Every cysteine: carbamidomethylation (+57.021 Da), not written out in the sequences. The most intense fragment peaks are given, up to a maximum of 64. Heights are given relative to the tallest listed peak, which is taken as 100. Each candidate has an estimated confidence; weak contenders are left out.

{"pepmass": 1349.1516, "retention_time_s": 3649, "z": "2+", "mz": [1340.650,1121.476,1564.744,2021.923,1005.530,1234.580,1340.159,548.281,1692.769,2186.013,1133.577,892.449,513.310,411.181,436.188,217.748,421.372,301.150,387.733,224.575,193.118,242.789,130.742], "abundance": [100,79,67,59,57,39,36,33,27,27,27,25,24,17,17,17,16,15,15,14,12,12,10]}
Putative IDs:
#1 KGDLVYSEIQTTQLGEEEEANTSR 90%
Molecular formula: C112H181N31O46; Calculated monoisotopic mass: 2696.2777 Da; Error: +4.1 ppm; Share of listed intensity explained: 65%; Bond coverage: 8 of 23; Protein: Fc receptor-like protein 4 (FCRL4, Q96PJ5); Position in protein: 458-481
Peak annotations: 301.150 b3, 513.310 b5, 548.281 y5, 892.449 b8, 1005.530 b9, 1121.476 y10, 1133.577 b10, 1340.159 precursor-H2O 2+, 1340.650 precursor-NH3 2+, 1692.769 y15, 2021.923 y18

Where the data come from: Sample from Homo sapiens. Digestion: trypsin. The experiment used HCD for fragmentation.